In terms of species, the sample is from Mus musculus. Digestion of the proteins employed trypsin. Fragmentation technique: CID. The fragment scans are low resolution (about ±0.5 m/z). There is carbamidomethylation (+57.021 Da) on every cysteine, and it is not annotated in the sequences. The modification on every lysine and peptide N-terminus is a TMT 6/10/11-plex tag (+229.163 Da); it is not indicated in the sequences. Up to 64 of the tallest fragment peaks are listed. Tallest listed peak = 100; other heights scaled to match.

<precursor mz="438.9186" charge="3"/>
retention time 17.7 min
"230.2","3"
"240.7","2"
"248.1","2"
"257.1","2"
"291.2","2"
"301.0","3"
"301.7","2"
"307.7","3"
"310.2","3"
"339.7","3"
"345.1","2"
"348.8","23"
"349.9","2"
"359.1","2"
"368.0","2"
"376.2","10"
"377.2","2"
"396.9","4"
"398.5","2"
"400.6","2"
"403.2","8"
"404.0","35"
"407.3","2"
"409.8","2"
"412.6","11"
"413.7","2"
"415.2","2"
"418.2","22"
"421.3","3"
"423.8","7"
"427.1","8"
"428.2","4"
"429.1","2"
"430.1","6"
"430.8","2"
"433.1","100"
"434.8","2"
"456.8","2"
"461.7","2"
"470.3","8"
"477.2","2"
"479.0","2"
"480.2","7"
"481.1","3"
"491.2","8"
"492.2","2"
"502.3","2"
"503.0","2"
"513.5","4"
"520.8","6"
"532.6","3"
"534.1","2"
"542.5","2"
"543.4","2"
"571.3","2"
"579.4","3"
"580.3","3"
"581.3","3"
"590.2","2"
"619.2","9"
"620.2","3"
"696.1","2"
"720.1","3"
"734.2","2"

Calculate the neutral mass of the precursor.
(m/z − 1.00728) × 3 = 1313.734 Da.

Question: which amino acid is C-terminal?
The residue is lysine (K).

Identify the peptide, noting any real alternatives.
  LHTDQDK	95%

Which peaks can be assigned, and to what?
433.1 p-18(3+)
404.0 b5-18(2+) or b5-17(2+)
348.8 b4(2+)
418.2 y5(2+)
412.6 b5(2+)
376.2 y1
619.2 y3
491.2 y2
480.2 b2
620.2 y3+i
481.1 b2+i
377.2 y1+i
734.2 y4
492.2 y2+i

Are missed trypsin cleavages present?
No.

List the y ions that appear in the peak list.
y1, y2, y3, y4 and y5.

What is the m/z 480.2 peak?
The ion b2 gives the peak at m/z 480.2; it corresponds to the first 2 residues (LH), charge 1+.

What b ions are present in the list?
b2, b4 and b5.